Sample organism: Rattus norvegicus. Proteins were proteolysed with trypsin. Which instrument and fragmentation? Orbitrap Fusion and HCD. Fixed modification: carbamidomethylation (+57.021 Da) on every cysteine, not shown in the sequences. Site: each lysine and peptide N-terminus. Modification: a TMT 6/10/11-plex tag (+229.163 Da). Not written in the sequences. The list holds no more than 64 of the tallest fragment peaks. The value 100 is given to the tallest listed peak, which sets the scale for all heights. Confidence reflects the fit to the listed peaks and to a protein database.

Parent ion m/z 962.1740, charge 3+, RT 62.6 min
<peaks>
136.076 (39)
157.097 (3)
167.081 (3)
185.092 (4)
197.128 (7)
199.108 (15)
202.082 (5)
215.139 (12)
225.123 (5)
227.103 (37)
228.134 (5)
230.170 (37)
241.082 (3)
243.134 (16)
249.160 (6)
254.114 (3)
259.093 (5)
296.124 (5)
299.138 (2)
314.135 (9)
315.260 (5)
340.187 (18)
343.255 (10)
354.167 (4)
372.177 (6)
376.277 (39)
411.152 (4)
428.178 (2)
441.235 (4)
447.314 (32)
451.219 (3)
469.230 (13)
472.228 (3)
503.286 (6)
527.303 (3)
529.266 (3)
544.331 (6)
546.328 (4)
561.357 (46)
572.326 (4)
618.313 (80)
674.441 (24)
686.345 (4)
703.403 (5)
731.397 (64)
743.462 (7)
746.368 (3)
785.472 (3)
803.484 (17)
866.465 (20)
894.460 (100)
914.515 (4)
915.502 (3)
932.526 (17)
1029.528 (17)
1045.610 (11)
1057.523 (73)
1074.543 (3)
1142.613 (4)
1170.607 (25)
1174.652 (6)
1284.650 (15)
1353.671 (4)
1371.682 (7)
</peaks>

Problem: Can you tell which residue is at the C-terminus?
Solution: Lysine [K].

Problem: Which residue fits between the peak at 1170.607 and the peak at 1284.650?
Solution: The peaks are 114.043 apart, matching asparagine (N) with residue mass 114.043.

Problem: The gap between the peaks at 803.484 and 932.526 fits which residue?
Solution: The gap equals 129.042 and corresponds to glutamate (E), which has a residue mass of 129.043.

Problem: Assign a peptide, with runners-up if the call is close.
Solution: LCDLYYINSPELELEELNAK
Confidence in the match: firm

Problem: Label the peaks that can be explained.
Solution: 136.076 [imm Y] | 157.097 [internal-SP-CO] | 167.081 [internal-SP-H2O] | 185.092 [internal-SP] | 199.108 [internal-PE-CO] | 202.082 [internal-NS] | 215.139 [internal-EL-CO] | 225.123 [internal-EL-H2O] | 227.103 [internal-PE] | 228.134 [internal-IN] | 230.170 [cleaved tag] | 241.082 [internal-EE-H2O] | 243.134 [internal-EL] | 259.093 [internal-EE] | 296.124 [internal-SPE-H2O] | 299.138 [internal-NSP] | 314.135 [internal-SPE] | 315.260 [a1] | 340.187 [internal-PEL] | 343.255 [b1] | 354.167 [internal-ELE-H2O] | 372.177 [internal-ELE] | 376.277 [y1] | 428.178 [internal-NSPE] | 447.314 [y2] | 469.230 [internal-PELE] | 503.286 [b2] | 544.331 [y3-NH3] | 561.357 [y3] | 618.313 [b3] | 674.441 [y4] | 703.403 [a4] | 731.397 [b4] | 785.472 [y5-H2O] | 803.484 [y5] | 866.465 [a5] | 894.460 [b5] | 915.502 [y6-NH3] | 932.526 [y6] | 1029.528 [a6] | 1045.610 [y7] | 1057.523 [b6] | 1142.613 [a7] | 1170.607 [b7] | 1174.652 [y8] | 1284.650 [b8] | 1353.671 [b9-H2O] | 1371.682 [b9]

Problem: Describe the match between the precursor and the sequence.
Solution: Calc. m/z 962.1733, error +0.7 ppm.

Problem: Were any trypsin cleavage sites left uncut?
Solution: It has none.